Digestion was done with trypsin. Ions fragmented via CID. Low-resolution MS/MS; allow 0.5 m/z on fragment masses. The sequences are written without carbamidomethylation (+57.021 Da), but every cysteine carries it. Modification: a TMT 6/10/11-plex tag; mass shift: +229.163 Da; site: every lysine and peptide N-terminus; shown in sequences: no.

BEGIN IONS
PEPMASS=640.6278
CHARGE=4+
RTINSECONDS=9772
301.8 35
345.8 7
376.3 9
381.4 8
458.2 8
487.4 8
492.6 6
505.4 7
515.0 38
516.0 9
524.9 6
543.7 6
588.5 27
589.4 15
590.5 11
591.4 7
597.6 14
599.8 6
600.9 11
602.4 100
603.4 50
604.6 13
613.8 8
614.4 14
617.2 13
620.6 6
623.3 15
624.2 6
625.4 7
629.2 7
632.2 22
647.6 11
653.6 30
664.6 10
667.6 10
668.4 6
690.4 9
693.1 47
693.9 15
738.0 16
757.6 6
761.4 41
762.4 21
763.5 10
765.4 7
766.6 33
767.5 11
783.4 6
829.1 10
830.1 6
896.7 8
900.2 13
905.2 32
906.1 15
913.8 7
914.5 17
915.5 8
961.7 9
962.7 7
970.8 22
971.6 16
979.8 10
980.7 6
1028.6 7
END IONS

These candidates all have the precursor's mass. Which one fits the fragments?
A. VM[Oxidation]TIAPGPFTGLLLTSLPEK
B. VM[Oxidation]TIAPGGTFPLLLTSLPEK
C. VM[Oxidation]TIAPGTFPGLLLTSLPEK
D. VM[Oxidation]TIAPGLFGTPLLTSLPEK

It is D, VM[Oxidation]TIAPGLFGTPLLTSLPEK.

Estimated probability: 0.99
Matched peaks: 376.3 y1, 505.4 y2, 602.4 y3, 301.8 y3^2+, 664.6 y10^2+, 693.1 y11^2+, 766.6 y12^2+, 900.2 y15^2+, 690.4 b4, 761.4 b5, 1028.6 b8, 515.0 b8^2+, 617.2 b10^2+, 667.6 b11^2+, 829.1 b14^2+, 979.8 b17^2+, 487.4 y2-18, 757.6 y12-18^2+, 970.8 b17-18^2+, 458.2 b2-18 or b7^2+, 603.4 y3 13C, 762.4 b5 13C